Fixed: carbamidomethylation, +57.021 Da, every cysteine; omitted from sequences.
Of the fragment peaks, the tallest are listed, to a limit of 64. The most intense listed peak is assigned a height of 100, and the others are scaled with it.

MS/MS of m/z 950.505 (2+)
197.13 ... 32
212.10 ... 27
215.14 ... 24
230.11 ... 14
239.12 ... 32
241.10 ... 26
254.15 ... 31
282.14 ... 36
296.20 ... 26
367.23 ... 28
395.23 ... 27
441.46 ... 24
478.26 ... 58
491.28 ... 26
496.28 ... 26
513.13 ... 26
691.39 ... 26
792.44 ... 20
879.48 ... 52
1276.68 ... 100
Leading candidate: (-17.03)-QAVLTQPNSVSTSLGSTVK - 90%
Elemental formula: C81H138N22O30
Matched intensity: 80%
Bonds covered: 8 of 18
Neutral mass: 1898.995 Da
Order not fixed by the main ion series: Q1-V3, P7-V10, S13-L14, G15-K19
Ion assignments: {"197.13": "int LT-H2O", "212.10": "int PN", "215.14": "int LT", "230.11": "int TQ", "254.15": "a3", "282.14": "b3", "367.23": "a4", "395.23": "b4", "478.26": "b5-H2O", "491.28": "y5", "496.28": "b5", "691.39": "y7", "792.44": "y8", "879.48": "y9", "1276.68": "y13"}

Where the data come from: The sample under study is from Rattus norvegicus. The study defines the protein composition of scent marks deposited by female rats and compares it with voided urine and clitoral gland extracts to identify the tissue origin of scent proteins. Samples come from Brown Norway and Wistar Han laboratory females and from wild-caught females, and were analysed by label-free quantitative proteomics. Recorded for this sample: method: nanoLC-MS/MS, data-dependent acquisition, label-free. Proteolytic enzyme: trypsin.